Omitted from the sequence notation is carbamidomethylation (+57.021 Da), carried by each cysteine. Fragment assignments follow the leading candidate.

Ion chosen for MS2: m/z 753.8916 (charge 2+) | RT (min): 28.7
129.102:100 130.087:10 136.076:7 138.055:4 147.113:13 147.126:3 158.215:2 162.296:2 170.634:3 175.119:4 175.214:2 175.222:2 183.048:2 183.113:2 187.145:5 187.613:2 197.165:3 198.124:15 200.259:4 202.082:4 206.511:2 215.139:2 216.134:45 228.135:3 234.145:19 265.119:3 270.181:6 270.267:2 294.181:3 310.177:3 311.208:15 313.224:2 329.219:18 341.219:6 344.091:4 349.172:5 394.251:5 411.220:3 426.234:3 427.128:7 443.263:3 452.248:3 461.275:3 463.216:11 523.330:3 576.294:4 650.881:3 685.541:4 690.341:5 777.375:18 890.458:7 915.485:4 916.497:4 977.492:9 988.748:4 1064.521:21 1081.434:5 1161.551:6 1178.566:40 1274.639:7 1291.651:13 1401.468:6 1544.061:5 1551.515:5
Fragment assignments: y1-18 at 129.102 | y1-17 at 130.087 | y1 at 147.113 | b2-18 at 198.124 | NS internal at 202.082 | b2 at 216.134 | IN internal at 228.135 | y2 at 234.145 | b3-18 at 311.208 | b3 at 329.219 | y3 at 349.172 | b4-17 at 426.234 | b4 at 443.263 | y4 at 463.216 | y5 at 576.294 | y6 at 690.341 | y7 at 777.375 | y8 at 890.458 | y9 at 977.492 | y10 at 1064.521 | y11 at 1178.566 | y12 at 1291.651
Candidates:
#1 SKINSSLSNLNDSK, probability 99%
Formula: C61H107N19O25; Error: +0.1 ppm; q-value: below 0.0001; Neutral mass: 1505.769 Da; Residues the ladder does not order: S1-K2

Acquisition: The material is from Schistosoma mansoni. Recorded for this sample: material: esophageal fragment; time: adult, 45 days after mouse infection. Enzyme: trypsin.